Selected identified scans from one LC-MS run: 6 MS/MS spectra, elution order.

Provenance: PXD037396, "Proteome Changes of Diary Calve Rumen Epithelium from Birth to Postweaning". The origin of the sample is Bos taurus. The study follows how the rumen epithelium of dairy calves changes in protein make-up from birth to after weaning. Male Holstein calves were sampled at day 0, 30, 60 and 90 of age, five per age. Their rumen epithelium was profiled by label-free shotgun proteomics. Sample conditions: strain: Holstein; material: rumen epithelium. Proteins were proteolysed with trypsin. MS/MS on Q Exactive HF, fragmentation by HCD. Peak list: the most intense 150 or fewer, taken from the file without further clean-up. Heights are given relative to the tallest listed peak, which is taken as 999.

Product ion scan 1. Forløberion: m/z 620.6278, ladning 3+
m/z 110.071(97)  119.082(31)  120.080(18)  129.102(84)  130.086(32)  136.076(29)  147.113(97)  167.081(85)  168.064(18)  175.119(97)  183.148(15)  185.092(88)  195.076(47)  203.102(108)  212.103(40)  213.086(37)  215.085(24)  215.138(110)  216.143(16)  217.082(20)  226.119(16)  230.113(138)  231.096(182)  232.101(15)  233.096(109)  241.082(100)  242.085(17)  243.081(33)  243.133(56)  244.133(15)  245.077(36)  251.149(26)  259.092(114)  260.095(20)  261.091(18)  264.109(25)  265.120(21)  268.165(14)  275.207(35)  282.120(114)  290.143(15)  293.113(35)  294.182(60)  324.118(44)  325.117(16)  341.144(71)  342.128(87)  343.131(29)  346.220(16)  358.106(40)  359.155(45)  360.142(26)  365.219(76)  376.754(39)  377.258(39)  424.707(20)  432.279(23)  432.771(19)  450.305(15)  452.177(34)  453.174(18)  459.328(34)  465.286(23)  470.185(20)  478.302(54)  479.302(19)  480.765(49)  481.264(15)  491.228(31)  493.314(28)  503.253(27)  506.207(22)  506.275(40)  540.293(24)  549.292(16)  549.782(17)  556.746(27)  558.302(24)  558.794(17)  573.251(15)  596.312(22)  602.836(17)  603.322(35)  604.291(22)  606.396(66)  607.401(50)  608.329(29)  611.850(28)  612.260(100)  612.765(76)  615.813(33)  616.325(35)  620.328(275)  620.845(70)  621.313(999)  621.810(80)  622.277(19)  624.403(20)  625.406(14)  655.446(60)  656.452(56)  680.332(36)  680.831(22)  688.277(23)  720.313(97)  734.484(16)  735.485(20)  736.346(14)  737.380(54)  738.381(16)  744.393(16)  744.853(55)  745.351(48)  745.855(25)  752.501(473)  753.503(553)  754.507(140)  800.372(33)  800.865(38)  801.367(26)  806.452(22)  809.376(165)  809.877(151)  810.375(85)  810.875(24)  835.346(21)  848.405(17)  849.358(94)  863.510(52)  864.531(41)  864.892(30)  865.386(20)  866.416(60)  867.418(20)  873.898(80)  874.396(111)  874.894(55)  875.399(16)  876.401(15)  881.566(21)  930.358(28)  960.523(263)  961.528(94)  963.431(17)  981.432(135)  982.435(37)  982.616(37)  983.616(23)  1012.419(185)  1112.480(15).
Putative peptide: LEEEEDRSQQLQAER
Estimated confidence: 0.90
Calculated monoisotopic mass: 1858.8657 Da; Observed mass: 1858.862 Da
Marked peaks:
m/z 175.119: y1
m/z 215.138: a2
m/z 216.143: a2 isotope
m/z 243.133: b2
m/z 503.253: y4
m/z 549.292: y9-H2O++
m/z 549.782: y9-NH3++
m/z 558.302: y9++
m/z 615.813: y10++
m/z 680.332: y11++
m/z 680.831: y11++ isotope
m/z 736.346: y12-NH3++
m/z 744.393: y6
m/z 744.853: y12++
m/z 745.351: y12++ isotope
m/z 745.855: y12++ 2nd isotope
m/z 800.372: y13-H2O++
m/z 800.865: y13-NH3++
m/z 801.367: y13-NH3++ isotope
m/z 809.376: y13++
m/z 809.877: y13++ isotope
m/z 810.375: y13++ 2nd isotope
m/z 810.875: y13++ 3rd isotope
m/z 864.892: y14-H2O++
m/z 873.898: y14++
m/z 874.396: y14++ isotope
m/z 874.894: y14++ 2nd isotope
m/z 875.399: y14++ 3rd isotope
Probable second peptide in the scan: EETQPPVALKK (2+, m/z 620.35): y1 147.113, b2 259.092, y2 275.207, b3 360.142, y4 459.328, y6 655.446, y7 752.501

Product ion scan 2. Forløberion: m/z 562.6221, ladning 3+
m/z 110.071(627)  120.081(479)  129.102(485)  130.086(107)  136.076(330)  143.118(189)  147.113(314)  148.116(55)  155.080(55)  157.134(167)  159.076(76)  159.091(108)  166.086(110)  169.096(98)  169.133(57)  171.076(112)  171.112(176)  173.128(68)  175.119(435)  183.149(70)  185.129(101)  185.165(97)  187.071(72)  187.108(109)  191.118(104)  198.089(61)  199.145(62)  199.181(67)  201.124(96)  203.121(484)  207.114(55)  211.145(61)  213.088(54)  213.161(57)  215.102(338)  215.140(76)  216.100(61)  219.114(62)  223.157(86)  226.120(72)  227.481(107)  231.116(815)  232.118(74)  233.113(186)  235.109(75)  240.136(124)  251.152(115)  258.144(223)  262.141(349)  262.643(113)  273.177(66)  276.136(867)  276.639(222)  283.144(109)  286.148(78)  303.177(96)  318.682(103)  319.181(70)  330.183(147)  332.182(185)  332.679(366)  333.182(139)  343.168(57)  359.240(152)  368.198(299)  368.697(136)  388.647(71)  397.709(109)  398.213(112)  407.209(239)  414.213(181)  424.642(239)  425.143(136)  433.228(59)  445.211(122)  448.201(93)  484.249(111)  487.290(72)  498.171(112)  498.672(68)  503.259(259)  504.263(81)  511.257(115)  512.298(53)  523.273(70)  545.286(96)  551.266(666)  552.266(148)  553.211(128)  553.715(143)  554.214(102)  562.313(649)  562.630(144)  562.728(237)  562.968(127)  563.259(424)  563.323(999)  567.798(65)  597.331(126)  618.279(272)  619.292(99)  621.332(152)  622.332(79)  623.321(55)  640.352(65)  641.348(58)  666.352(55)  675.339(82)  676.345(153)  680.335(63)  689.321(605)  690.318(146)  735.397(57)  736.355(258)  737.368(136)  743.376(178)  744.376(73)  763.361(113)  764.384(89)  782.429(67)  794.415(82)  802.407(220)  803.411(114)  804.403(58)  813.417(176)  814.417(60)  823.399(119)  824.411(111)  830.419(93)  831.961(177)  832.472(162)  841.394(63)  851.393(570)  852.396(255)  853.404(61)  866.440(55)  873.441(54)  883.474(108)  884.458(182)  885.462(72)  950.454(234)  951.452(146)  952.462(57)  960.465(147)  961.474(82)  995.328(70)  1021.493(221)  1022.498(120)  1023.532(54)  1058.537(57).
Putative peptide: GQRASLEAAIADAEQR
Estimated confidence: 0.90
Calculated monoisotopic mass: 1684.8493 Da; Observed mass: 1684.844 Da
Marked peaks:
m/z 175.119: y1
m/z 207.114: b4++
m/z 286.148: y2-NH3
m/z 303.177: y2
m/z 398.213: b8-H2O++
m/z 407.209: b8++
m/z 414.213: y3-H2O
m/z 503.259: y4
m/z 504.263: y4 isotope
m/z 618.279: y5
m/z 689.321: y6
m/z 690.318: y6 isotope
m/z 802.407: y7
m/z 803.411: y7 isotope
m/z 813.417: b8
m/z 814.417: b8 isotope
m/z 866.440: b9-H2O
m/z 873.441: y8
m/z 884.458: b9
m/z 885.462: b9 isotope

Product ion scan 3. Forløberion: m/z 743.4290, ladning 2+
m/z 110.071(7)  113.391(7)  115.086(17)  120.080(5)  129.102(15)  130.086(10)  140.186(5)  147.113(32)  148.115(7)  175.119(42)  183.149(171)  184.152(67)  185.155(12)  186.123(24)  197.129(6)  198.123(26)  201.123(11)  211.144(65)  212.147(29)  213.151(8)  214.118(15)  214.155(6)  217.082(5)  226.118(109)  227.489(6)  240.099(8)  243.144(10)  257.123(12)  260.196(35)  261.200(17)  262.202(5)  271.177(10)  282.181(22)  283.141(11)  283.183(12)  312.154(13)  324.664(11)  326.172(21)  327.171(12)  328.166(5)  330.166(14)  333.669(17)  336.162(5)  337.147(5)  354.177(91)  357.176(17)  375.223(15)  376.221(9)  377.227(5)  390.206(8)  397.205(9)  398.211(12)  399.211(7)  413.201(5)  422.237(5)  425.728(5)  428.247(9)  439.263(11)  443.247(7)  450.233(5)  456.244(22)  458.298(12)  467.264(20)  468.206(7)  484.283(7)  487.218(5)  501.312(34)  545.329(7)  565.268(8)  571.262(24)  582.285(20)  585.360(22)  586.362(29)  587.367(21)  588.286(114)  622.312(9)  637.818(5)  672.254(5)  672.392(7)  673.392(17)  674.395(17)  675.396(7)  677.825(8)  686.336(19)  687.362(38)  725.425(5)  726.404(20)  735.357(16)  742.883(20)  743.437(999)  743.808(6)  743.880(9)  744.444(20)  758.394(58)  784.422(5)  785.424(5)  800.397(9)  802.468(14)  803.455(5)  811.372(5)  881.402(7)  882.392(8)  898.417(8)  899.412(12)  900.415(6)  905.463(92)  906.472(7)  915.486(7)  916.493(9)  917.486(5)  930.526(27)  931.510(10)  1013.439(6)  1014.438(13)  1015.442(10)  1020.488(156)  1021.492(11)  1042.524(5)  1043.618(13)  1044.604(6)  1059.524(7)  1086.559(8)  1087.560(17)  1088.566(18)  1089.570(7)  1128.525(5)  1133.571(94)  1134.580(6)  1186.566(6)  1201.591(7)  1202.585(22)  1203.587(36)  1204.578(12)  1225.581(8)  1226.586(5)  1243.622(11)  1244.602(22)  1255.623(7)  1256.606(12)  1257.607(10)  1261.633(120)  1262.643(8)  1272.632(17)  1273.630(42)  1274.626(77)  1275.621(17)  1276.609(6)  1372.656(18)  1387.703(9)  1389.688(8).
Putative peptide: ISEILGAGTVSPLTK
Estimated confidence: 0.90
Calculated monoisotopic mass: 1484.8450 Da; Observed mass: 1484.843 Da
Marked peaks:
m/z 129.102: y1-H2O
m/z 130.086: y1-NH3
m/z 147.113: y1
m/z 148.115: y1 isotope
m/z 201.123: b2
m/z 312.154: b3-H2O
m/z 330.166: b3
m/z 428.247: y9-H2O++
m/z 443.247: b4
m/z 458.298: y4
m/z 545.329: y5
m/z 802.468: y8
m/z 930.526: y10
m/z 1043.618: y11

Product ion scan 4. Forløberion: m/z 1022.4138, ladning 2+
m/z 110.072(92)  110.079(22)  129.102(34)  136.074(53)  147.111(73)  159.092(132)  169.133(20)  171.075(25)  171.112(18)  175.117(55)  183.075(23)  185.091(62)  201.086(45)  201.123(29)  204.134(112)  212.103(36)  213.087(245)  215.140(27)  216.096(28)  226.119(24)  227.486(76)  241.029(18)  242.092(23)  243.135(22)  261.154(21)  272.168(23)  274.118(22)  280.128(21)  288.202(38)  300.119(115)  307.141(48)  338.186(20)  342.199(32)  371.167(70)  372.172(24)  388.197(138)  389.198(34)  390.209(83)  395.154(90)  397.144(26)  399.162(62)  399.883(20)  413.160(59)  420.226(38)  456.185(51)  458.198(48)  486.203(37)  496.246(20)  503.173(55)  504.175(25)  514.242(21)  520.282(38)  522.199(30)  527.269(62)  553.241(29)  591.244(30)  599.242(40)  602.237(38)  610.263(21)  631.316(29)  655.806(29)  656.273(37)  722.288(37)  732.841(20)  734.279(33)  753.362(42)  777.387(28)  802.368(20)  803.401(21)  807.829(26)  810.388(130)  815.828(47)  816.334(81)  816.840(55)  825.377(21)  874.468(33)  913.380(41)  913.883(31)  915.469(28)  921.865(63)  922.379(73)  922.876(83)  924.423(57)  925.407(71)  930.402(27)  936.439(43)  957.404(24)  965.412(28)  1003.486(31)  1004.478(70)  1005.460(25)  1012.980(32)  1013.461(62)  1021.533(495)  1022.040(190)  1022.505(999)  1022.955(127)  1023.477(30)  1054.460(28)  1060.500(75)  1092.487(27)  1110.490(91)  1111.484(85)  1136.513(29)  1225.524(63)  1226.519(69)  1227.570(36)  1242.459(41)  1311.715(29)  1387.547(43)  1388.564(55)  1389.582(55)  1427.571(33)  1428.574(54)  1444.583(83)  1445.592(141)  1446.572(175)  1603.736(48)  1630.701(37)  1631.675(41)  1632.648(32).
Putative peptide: (+42.01)-ASPDWGYDGENGPEHWGK
Estimated confidence: 0.90
Calculated monoisotopic mass: 2042.8395 Da; Observed mass: 2042.813 Da
Marked peaks:
m/z 110.072: imm H
m/z 129.102: y1-H2O
m/z 136.074: imm Y
m/z 147.111: y1
m/z 159.092: imm W
m/z 183.075: b2-H2O
m/z 201.086: b2
m/z 204.134: y2
m/z 280.128: b3-H2O
m/z 300.119: int(SPD)
m/z 390.209: y3
m/z 395.154: b4-H2O
m/z 399.162: int(PDW)
m/z 413.160: b4
m/z 456.185: int(PDWG)
m/z 527.269: y4
m/z 599.242: b5
m/z 656.273: b6
m/z 753.362: y6
m/z 807.829: y14-NH3++
m/z 810.388: y7
m/z 816.334: y14++
m/z 816.840: y14++ isotope
m/z 913.380: y16-H2O++
m/z 913.883: y16-H2O++ isotope
m/z 922.379: y16++
m/z 922.876: y16++ isotope
m/z 924.423: y8
m/z 957.404: y17-NH3++
m/z 1092.487: y10-H2O
m/z 1110.490: y10
m/z 1111.484: y10 isotope
m/z 1225.524: y11
m/z 1226.519: y11 isotope
m/z 1388.564: b13
m/z 1427.571: y13-H2O
m/z 1428.574: y13-NH3
m/z 1445.592: y13
m/z 1631.675: y14

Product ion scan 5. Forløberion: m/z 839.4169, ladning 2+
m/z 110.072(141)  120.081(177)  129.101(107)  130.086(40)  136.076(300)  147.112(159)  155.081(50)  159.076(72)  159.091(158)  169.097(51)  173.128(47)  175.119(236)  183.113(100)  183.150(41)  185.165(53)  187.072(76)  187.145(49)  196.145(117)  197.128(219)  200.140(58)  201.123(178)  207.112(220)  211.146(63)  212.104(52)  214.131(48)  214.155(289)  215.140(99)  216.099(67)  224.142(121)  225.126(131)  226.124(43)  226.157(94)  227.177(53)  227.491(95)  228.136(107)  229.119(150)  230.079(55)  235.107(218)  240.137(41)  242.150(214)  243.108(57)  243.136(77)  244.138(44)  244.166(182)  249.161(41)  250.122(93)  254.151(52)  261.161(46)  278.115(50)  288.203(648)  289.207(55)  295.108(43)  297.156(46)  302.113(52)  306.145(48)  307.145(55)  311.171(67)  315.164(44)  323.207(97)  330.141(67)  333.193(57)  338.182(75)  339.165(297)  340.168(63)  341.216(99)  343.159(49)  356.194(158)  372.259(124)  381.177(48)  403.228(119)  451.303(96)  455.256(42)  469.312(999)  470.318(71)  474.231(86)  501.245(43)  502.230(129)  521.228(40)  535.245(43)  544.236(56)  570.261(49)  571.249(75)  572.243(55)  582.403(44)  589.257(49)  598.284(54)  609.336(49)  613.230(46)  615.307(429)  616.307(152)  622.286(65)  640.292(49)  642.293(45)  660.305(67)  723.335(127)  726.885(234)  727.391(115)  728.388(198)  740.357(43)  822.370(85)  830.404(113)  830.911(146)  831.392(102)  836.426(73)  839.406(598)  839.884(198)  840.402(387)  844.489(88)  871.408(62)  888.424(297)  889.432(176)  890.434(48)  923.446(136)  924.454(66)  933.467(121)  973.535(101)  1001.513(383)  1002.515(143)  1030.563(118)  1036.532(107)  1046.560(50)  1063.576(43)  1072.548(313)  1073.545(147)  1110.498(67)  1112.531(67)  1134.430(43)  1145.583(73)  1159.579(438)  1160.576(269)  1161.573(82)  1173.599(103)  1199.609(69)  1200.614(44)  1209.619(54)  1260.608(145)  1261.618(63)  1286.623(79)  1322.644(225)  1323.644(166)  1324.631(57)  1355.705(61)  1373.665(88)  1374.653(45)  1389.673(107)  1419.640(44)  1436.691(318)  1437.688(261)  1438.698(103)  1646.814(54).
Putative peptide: QLNYSALC(+57.02)LPDDIR
Estimated confidence: 0.99
Calculated monoisotopic mass: 1676.8192 Da; Observed mass: 1676.819 Da
Marked peaks:
m/z 136.076: imm Y
m/z 159.076: int(SA)
m/z 175.119: y1
m/z 183.150: int(LP-CO)
m/z 200.140: int(LN-CO)
m/z 201.123: int(DI-CO)
m/z 211.146: int(LP)
m/z 214.155: a2
m/z 224.142: b2-H2O
m/z 225.126: b2-NH3
m/z 228.136: int(LN)
m/z 229.119: int(DI)
m/z 242.150: b2
m/z 278.115: int(NY)
m/z 288.203: y2
m/z 289.207: y2 isotope
m/z 338.182: b3-H2O
m/z 339.165: b3-NH3
m/z 340.168: b3-NH3 isotope
m/z 356.194: b3
m/z 403.228: y3
m/z 501.245: b4-H2O
m/z 502.230: b4-NH3
m/z 589.257: b5-NH3
m/z 598.284: y5-NH3
m/z 615.307: y5
m/z 616.307: y5 isotope
m/z 660.305: b6-NH3
m/z 728.388: y6
m/z 830.404: parent-H2O++
m/z 830.911: parent-NH3++
m/z 871.408: y7-NH3
m/z 888.424: y7
m/z 889.432: y7 isotope
m/z 890.434: y7 2nd isotope
m/z 1001.513: y8
m/z 1002.515: y8 isotope
m/z 1072.548: y9
m/z 1073.545: y9 isotope
m/z 1159.579: y10
m/z 1160.576: y10 isotope
m/z 1161.573: y10 2nd isotope
m/z 1322.644: y11
m/z 1323.644: y11 isotope
m/z 1419.640: y12-NH3
m/z 1436.691: y12
m/z 1437.688: y12 isotope
m/z 1438.698: y12 2nd isotope

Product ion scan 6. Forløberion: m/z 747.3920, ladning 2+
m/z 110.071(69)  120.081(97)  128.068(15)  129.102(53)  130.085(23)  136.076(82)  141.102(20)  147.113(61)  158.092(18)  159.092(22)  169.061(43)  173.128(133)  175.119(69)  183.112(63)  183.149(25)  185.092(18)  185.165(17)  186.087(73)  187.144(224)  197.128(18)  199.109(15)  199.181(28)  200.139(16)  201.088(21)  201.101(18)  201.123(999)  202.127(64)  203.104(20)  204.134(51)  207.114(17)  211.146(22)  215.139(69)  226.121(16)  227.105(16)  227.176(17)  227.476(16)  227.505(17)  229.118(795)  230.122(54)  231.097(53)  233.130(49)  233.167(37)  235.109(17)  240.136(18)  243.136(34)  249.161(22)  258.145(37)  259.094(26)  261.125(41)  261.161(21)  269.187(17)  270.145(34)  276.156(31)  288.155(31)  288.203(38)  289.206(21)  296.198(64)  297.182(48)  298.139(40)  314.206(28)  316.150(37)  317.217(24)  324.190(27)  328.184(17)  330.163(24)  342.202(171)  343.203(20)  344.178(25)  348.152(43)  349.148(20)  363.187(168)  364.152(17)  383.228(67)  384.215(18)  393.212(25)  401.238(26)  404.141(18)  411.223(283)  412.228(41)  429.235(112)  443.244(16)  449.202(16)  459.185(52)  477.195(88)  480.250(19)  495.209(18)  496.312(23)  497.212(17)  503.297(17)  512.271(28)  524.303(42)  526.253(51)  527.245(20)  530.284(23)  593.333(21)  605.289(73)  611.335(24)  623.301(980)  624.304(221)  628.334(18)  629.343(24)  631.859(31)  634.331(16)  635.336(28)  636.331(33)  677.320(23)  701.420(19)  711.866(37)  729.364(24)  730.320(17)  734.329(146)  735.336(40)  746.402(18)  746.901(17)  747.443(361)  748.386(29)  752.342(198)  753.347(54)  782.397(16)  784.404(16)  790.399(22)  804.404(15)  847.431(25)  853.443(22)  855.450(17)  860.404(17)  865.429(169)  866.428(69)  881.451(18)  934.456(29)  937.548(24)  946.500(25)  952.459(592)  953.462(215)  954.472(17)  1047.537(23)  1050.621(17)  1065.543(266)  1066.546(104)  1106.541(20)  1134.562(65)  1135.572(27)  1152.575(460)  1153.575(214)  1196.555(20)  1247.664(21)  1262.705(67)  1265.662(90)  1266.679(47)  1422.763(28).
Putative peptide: DLLSLSLEPYSEK
Estimated confidence: 0.99
Calculated monoisotopic mass: 1492.7661 Da; Observed mass: 1492.769 Da
Marked peaks:
m/z 129.102: y1-H2O
m/z 130.085: y1-NH3
m/z 136.076: imm Y
m/z 147.113: y1
m/z 199.109: int(EP-CO)
m/z 199.181: int(LL-CO)
m/z 201.123: a2
m/z 202.127: a2 isotope
m/z 227.105: int(EP)
m/z 227.176: int(LL)
m/z 229.118: b2
m/z 230.122: b2 isotope
m/z 233.130: int(PY-CO)
m/z 258.145: y2-H2O
m/z 261.125: int(PY)
m/z 270.145: int(SLS-H2O)
m/z 276.156: y2
m/z 288.155: int(SLS)
m/z 314.206: a3
m/z 324.190: b3-H2O
m/z 330.163: int(SLE)
m/z 342.202: b3
m/z 343.203: b3 isotope
m/z 348.152: int(PYS)
m/z 363.187: y3
m/z 401.238: a4
m/z 411.223: b4-H2O
m/z 412.228: b4-H2O isotope
m/z 429.235: b4
m/z 477.195: int(EPYS)
m/z 524.303: b5-H2O
m/z 526.253: y4
m/z 605.289: y5-H2O
m/z 611.335: b6-H2O
m/z 623.301: y5
m/z 624.304: y5 isotope
m/z 629.343: b6
m/z 734.329: y6-H2O
m/z 735.336: y6-H2O isotope
m/z 752.342: y6
m/z 753.347: y6 isotope
m/z 847.431: y7-H2O
m/z 865.429: y7
m/z 866.428: y7 isotope
m/z 934.456: y8-H2O
m/z 952.459: y8
m/z 953.462: y8 isotope
m/z 954.472: y8 2nd isotope
m/z 1047.537: y9-H2O
m/z 1065.543: y9
m/z 1066.546: y9 isotope
m/z 1134.562: y10-H2O
m/z 1135.572: y10-H2O isotope
m/z 1152.575: y10
m/z 1153.575: y10 isotope
m/z 1247.664: y11-H2O
m/z 1265.662: y11
Probable second peptide in the scan: TIEEYAIC(+57.02)PDLHVDLGVLGK (3+, m/z 748.05): y2 204.134, b2 215.139, y3 317.217, y7 701.420, y9 937.548, y12 1262.705